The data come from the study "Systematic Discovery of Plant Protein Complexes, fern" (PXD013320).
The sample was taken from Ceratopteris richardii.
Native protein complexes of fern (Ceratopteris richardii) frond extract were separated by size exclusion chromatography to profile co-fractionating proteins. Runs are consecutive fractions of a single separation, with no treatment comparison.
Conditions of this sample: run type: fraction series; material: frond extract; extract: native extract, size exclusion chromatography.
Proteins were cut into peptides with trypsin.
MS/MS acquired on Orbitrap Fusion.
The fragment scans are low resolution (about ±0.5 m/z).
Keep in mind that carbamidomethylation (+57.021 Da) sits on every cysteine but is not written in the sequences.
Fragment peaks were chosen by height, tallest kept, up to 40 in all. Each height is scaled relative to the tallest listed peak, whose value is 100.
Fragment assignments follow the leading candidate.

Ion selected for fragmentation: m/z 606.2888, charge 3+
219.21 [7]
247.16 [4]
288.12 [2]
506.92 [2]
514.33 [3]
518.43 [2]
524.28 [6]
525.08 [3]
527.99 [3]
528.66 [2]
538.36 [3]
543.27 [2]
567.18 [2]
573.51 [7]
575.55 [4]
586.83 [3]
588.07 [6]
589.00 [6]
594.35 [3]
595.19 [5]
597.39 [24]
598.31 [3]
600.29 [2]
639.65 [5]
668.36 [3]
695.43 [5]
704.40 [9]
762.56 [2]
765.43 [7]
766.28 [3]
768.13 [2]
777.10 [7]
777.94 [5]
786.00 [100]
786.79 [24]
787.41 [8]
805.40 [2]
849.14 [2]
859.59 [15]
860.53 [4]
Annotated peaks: 288.12 is y2; 762.56 is y6; 575.55 is y9(2+); 704.40 is y11(2+); 786.00 is y12(2+); 859.59 is y13(2+); 247.16 is b2; 668.36 is b5; 805.40 is b6; 765.43 is b12(2+); 787.41 is b6-H2O; 219.21 is a2
Best hit: VFYEEHIHTDEEIR
Estimated probability: 99%
Molecular formula: C81H117N21O27
Matched intensity: 53%
Bonds covered: 7 of 13
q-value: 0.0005
Source protein: Acireductone dioxygenase (KP509_16G065600, A0A8T2T361)
Residues whose order the peaks leave open: I7-H8, T9-E12, I13-R14